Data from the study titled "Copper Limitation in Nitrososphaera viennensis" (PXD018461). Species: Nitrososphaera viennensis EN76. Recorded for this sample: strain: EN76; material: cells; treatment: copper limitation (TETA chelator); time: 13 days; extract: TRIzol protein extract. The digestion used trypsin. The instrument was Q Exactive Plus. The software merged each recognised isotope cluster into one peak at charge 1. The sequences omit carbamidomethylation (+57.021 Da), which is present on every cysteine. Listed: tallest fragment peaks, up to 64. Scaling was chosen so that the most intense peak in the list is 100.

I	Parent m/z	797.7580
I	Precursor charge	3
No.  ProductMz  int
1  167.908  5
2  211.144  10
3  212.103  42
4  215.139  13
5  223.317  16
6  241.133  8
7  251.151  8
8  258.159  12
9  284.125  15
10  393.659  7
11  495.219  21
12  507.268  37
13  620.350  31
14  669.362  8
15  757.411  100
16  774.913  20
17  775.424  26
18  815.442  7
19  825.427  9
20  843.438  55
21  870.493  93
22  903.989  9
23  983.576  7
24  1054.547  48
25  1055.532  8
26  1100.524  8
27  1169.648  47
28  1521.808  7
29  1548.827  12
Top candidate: LTFSHGTVPNPADAILHIFQGR
Confidence: probable
PTMs: none; Chemical formula: C109H167N31O30; Calculated monoisotopic mass: 2390.2495 Da; Matched intensity: 76%; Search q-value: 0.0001; From protein: Nickel pincer cofactor biosynthesis protein LarC (NVIE_013770, A0A060HR12); Neutral mass: 2390.252 Da
Matched peaks: 757.411 y6, 870.493 y7, 843.438 b8, 1169.648 y10, 212.103 internal PN, 507.268 y4, 620.350 y5, 495.219 internal PNPAD, 774.913 y14^2, 284.125 internal PAD, 215.139 b2, 1548.827 y14, 825.427 b8-H2O, 669.362 y12^2, 251.151 internal LH, 815.442 y15-H2O^2, 983.576 y8